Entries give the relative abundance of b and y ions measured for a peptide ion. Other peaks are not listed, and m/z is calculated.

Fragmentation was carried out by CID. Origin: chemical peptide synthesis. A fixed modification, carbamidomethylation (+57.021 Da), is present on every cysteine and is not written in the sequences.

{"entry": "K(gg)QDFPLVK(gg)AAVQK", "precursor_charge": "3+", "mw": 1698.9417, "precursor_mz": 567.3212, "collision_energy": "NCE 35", "peak_list": [[186.11,2,"b2(2+)"],[223.14,2,"y4(2+)"],[258.66,11,"y5(2+)"],[275.17,14,"y2"],[317.15,5,"b4(2+)"],[365.68,27,"b5(2+)"],[371.20,15,"b2"],[374.24,26,"y3"],[379.73,43,"y6(2+)"],[422.22,28,"b6(2+)"],[429.26,55,"y7(2+)"],[445.28,54,"y4"],[471.76,18,"b7(2+)"],[486.23,31,"b3"],[516.31,100,"y5"],[534.33,66,"y9(2+)"],[592.82,29,"b8(2+)"],[607.87,27,"y10(2+)"],[628.34,20,"b9(2+)"],[633.30,59,"b4"],[663.86,21,"b10(2+)"],[665.38,17,"y11(2+)"],[713.40,41,"b11(2+)"],[729.41,14,"y12(2+)"],[730.35,43,"b5"],[758.45,79,"y6"],[777.43,67,"b12(2+)"],[843.44,63,"b6"],[857.52,33,"y7"],[942.50,51,"b7"],[970.60,5,"y8"],[1067.66,1,"y9"],[1184.64,1,"b8"]]}

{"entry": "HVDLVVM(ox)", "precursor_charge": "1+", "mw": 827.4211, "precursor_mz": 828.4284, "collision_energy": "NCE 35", "peak_list": [[237.13,2,"b2"],[265.12,4,"y2"],[352.16,7,"b3"],[364.19,2,"y3"],[465.25,27,"b4"],[477.27,3,"y4"],[564.31,100,"b5"],[592.30,5,"y5"],[663.38,99,"b6"],[691.37,1,"y6"]]}

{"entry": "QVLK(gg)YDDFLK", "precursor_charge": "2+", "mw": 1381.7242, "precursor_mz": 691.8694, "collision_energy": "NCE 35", "peak_list": [[228.13,3,"b2"],[260.20,3,"y2"],[341.22,5,"b3"],[407.27,18,"y3"],[522.29,59,"y4"],[578.31,62,"y8(2+)"],[583.36,6,"b4"],[618.82,1,"b9(2+)"],[627.84,6,"y9(2+)"],[637.32,27,"y5"],[746.42,2,"b5"],[800.38,100,"y6"],[861.45,4,"b6"],[976.47,3,"b7"],[1042.52,16,"y7"],[1123.54,1,"b8"],[1155.60,20,"y8"],[1236.63,4,"b9"]]}

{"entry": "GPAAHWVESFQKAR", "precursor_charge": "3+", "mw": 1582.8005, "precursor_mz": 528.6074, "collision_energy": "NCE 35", "peak_list": [[155.08,2,"b2"],[226.12,3,"b3"],[246.16,4,"y2"],[297.16,2,"b4"],[325.19,3,"y5(2+)"],[360.18,2,"b7(2+)"],[368.71,22,"y6(2+)"],[374.25,7,"y3"],[424.71,3,"b8(2+)"],[433.23,2,"y7(2+)"],[434.21,4,"b5"],[482.76,5,"y8(2+)"],[502.31,11,"y4"],[541.76,10,"b10(2+)"],[575.80,15,"y9(2+)"],[605.79,1,"b11(2+)"],[620.29,2,"b6"],[644.33,38,"y10(2+)"],[649.38,4,"y5"],[669.83,100,"b12(2+)"],[679.85,24,"y11(2+)"],[705.35,2,"b13(2+)"],[715.37,34,"y12(2+)"],[719.36,4,"b7"],[736.41,5,"y6"],[848.40,8,"b8"],[865.45,3,"y7"],[935.44,1,"b9"],[964.52,2,"y8"]]}